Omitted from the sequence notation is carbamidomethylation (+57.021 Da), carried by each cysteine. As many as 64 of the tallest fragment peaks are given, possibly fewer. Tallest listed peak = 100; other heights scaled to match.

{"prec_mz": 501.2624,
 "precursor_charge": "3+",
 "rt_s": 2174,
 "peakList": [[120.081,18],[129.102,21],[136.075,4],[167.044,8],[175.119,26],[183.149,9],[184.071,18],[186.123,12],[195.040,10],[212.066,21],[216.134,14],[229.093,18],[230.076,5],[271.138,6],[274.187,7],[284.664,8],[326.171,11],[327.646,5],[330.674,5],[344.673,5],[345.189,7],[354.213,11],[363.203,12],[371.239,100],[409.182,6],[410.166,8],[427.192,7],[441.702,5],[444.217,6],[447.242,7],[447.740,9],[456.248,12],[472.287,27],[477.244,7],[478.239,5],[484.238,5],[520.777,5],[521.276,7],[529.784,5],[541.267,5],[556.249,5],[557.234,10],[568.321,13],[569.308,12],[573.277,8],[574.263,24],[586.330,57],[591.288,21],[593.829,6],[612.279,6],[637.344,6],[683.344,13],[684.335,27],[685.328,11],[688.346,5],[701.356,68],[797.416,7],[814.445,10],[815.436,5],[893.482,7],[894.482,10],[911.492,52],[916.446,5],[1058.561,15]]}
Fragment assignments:
y1	175.12
y2	274.19
y3	371.24
y3++	186.12
y4	472.29
y5	586.33
y6	701.36
y7	814.45
y8	911.49
y8++	456.25
y9	1058.56
y9++	529.78
y10++	593.83
y11++	637.34
b2	229.09
b4	444.22
b5	591.29
b6	688.35
b6++	344.67
b8	916.45
y3-NH3	354.21
y5-H2O	568.32
y5-NH3	569.31
y5-H2O++	284.66
y6-H2O	683.34
y6-NH3	684.34
y7-NH3	797.42
y8-H2O	893.48
y8-H2O++	447.24
y8-NH3++	447.74
y9-H2O++	520.78
b2-NH3	212.07
b4-NH3	427.19
b5-H2O	573.28
b5-NH3	574.26
int SK	216.13
int DN	230.08
int PLD	326.17
int SKF-H2O	345.19
int SKF	363.20
int NSKF	477.24
immonium F	120.08
Call: NNSKFPLDNTPVR
Posterior probability: 0.99
Mods: none | Bond coverage: 11 of 12 | Residues the ladder does not order: none

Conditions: The biological source of the sample is Homo sapiens. Dissociation method: HCD.